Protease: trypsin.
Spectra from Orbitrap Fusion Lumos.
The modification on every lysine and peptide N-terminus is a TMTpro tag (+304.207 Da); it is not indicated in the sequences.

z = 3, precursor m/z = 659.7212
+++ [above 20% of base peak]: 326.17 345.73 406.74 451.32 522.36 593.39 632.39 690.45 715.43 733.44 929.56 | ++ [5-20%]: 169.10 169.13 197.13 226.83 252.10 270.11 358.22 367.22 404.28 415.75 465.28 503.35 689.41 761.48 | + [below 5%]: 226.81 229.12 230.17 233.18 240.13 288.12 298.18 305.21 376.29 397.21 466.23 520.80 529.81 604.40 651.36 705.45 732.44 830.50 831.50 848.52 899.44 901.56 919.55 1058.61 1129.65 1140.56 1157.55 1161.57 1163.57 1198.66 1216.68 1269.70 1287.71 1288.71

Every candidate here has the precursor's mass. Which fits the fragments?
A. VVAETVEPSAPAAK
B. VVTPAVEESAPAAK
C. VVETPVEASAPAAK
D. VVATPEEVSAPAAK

Candidate C, VVETPVEASAPAAK.

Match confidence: firm
Ion assignments: 690.45 = y4, 733.44 = b4, 522.36 = y2, 632.39 = b3, 715.43 = b4-H2O, 345.73 = y4++, 451.32 = y1, 593.39 = y3, 326.17 = int. PVE, 929.56 = b6, 404.28 = b1, 503.35 = b2, 169.10 = int. AP, 197.13 = int. PV, 169.13 = int. PV-CO, 270.11 = int. EAS-H2O, 761.48 = y5, 305.21 = intact tag, 1058.61 = b7, 397.21 = int. PVEA, 376.29 = a1, 240.13 = int. APA, 848.52 = y6, 705.45 = a4, 298.18 = int. TPV, 1216.68 = b9, 901.56 = a6, 1129.65 = b8, 1269.70 = b10-H2O, 919.55 = y7, 1198.66 = b9-H2O, 1288.71 = b10 iso1, 288.12 = int. EAS, 229.12 = int. VE, 604.40 = a3, 831.50 = b5 iso1, 830.50 = b5, 1287.71 = b10